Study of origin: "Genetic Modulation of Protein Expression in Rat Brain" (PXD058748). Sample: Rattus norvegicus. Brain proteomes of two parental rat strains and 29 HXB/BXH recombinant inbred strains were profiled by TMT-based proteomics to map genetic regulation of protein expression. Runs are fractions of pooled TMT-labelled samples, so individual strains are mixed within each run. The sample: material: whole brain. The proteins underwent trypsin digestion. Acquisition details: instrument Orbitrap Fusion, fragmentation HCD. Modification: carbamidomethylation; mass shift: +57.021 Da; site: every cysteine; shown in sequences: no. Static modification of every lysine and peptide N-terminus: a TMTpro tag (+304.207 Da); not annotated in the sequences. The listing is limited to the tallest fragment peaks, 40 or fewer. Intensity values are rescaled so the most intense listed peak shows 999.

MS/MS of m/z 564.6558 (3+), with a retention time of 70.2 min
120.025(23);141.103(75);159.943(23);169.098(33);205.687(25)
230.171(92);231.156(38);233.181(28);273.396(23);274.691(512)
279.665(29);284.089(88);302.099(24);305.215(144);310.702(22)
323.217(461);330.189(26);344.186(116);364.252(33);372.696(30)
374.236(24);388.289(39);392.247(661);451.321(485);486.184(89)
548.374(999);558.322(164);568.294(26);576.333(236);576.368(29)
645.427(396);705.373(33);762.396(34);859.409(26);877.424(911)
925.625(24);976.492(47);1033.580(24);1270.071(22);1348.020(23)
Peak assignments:
- AP-CO internal, 141.103
- AP internal, 169.098
- y2²⁺, 274.691
- EGD-H2O internal, 284.089
- EGD internal, 302.099
- whole tag, 305.215
- y3²⁺, 323.217
- a1, 364.252
- b1, 392.247
- y1, 451.321
- PSEGD internal, 486.184
- y2, 548.374
- b3-H2O, 558.322
- b3, 576.333
- y3, 645.427
- b4, 705.373
- b5, 762.396
- b6-H2O, 859.409
- b6, 877.424
- b7, 976.492
Candidate sequences:
1. SPSEGDVAPPK | firm
Mods: only the fixed ones | Molecular formula: C62[13C]14H124N14[15N]4O24 | Mass error: +4.1 ppm | Backbone bonds with an ion: 9 of 10 | Order taken from the database: P2-S3